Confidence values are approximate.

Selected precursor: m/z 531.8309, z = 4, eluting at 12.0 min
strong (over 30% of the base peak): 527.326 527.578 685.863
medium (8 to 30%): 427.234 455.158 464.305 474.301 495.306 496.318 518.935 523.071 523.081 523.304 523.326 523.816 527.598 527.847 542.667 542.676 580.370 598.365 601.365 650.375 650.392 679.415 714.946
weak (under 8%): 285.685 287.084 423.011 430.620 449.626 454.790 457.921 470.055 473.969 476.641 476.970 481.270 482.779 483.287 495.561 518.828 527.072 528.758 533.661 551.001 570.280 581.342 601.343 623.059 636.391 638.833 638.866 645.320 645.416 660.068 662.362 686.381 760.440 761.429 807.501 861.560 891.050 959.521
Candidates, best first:
1. EQKIVVKVLKAQAQSQKAK 99%
Chemical formula: C94H170N28O27; Explained intensity: 41%; Cleavages seen: 10 of 18; Protein: Large ribosomal subunit protein eL34 (Rpl34, Q9D1R9); Position in protein: 99-117
Assignments: 474.301: y4, 481.270: b4-H2O, 527.326: precursor-H2O 4+, 527.578: precursor-NH3 4+, 542.676: y15 3+, 551.001: b15 3+, 580.370: y16 3+, 598.365: b5, 623.059: y17 3+, 636.391: b17 3+, 650.392: y12 2+, 660.068: b18 3+, 679.415: b6-H2O, 760.440: y7, 807.501: b7-H2O, 959.521: y9

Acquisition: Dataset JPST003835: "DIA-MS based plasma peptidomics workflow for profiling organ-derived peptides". The sample comes from Mus musculus. The sample: material: liver; extract: endogenous peptide extract. The peptides were not produced by a protease digestion step. For these measurements the instrument was timsTOF HT.